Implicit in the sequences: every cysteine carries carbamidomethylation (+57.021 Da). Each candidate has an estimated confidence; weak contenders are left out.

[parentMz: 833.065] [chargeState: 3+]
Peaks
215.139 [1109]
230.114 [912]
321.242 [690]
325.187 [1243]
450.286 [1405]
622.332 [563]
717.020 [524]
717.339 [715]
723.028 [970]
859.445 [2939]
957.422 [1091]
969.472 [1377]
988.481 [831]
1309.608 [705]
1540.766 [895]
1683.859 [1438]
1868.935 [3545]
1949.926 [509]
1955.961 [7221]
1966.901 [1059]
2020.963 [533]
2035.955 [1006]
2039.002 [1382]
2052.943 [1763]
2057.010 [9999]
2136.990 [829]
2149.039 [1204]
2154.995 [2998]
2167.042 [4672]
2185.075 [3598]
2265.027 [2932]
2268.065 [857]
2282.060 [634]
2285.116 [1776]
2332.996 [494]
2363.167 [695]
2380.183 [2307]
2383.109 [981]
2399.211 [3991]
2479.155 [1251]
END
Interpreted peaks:
y3 +GIK(+4): 321.242
y4 +E: 450.286
y6 +GD: 622.332
y9 +PAS(ph): 957.422
y18: 1966.901
y20 +TS: 2154.995
b2 +LT: 215.139
b14: 1540.766
y9-H3PO4: 859.445
y10-H3PO4: 988.481
y16-H3PO4: 1683.859
y18-H3PO4: 1868.935
y19-H3PO4: 1955.961
y20-H3PO4: 2057.010
y20-H2O: 2136.990
y21-H3PO4: 2185.075
y21-H2O: 2265.027
b3-H2O: 325.187
b19-H3PO4: 1949.926
TQ internal: 230.114
Proposed sequence: LTQTSGQSTHTHK(+4)EPAS(ph)GDEGIK(+4), strong
PTMs: a SILAC label on K13, phosphorylation on S17 and a SILAC label on K23
Chemical formula: C99H154[2H]8N31O42P
Theoretical neutral mass: 2496.1733 Da
Share of listed intensity explained: 62%
Backbone bonds with an ion: 7 of 22
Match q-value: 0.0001
Source protein: Proliferation marker protein Ki-67 (MKI67, P46013)
Order taken from the database: L1-T2, T4-S5, G6-E14, P15-S17, G18-D19, G21-K23

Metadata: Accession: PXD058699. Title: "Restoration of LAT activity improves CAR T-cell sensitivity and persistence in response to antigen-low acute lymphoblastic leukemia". Sample species: Homo sapiens. Proteolysis was carried out with trypsin. MS/MS acquired on Q Exactive HF-X. Fragment peaks have been charge-reduced to 1+ wherever their charge could be determined.